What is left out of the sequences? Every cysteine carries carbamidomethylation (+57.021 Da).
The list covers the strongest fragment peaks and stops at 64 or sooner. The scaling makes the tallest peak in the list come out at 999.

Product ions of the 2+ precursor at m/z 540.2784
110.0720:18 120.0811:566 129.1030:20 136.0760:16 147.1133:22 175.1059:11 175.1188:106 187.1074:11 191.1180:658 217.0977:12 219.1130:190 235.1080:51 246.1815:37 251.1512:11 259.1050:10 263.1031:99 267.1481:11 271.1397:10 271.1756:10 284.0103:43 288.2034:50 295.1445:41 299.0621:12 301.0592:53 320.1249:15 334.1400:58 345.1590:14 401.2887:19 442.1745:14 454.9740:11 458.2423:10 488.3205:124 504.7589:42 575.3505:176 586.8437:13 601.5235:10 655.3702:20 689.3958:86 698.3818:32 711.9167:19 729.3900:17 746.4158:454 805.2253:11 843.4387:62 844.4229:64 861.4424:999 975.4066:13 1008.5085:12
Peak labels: 175.12 y1+, 288.20 y2+, 401.29 y3+, 488.32 y4+, 575.35 y5+, 689.40 y6+, 746.42 y7+, 861.44 y8+, 1008.51 y9+, 504.76 y9++, 219.11 b2+, 334.14 b3+, 271.18 y2-NH3+, 729.39 y7-NH3+, 843.44 y8-H2O+, 844.42 y8-NH3+, 191.12 a2+, 235.11 internal FN(+0.98)-CO, 259.11 internal GNS, 263.10 internal FN(+0.98), 320.12 internal FN(+0.98)G, 120.08 immonium F
Interpretation: AFN(+0.98)GNSSLIR
P(correct): 99%
Other possibilities: none
Modified residues: deamidation on N3
Chemical formula: C46H74N14O16
Theoretical neutral mass: 1078.5407 Da
Error: +1.4 ppm
Intensity explained: 89%
Order not fixed by the main ion series: none

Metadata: Sample from Homo sapiens. The digesting enzyme was trypsin. Dissociation method: HCD.